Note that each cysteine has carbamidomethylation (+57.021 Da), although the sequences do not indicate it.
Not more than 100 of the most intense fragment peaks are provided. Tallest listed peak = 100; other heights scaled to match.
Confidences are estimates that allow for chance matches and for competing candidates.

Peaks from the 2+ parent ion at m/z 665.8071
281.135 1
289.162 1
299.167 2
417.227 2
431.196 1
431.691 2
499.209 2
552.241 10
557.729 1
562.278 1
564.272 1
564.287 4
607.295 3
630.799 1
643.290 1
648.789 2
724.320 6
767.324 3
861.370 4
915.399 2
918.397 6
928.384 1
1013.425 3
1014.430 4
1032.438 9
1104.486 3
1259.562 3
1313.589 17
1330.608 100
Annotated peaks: 289.16 y2, 417.23 y3, 564.29 y4, 724.32 y5, 861.37 y6, 431.20 y6(2+), 918.40 y7, 1032.44 y8, 552.24 y9(2+), 1259.56 y11, 299.17 b4, 607.30 b7, 767.32 b8, 1330.61 parent
Best hit: AGVANGHCFQNR [99%]
PTMs: only the fixed ones
Molecular formula: C54H83N21O17S
Precursor mass error: -0.0 ppm
Intensity explained: 79%
Bonds covered: 9 of 11
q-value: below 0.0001
Source protein: Cupin type-2 domain-containing protein (CCNA_00276, A0A0H3C6E8)
Organism: Caulobacter vibrioides
Observed mass: 1329.600 Da

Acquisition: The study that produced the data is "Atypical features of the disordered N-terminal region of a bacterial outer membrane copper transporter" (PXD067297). Sample source (organism): Caulobacter vibrioides NA1000. Sample conditions: strain: NA1000; medium: PYE. The protease here was trypsin. Mass spectrometer used: timsTOF Pro.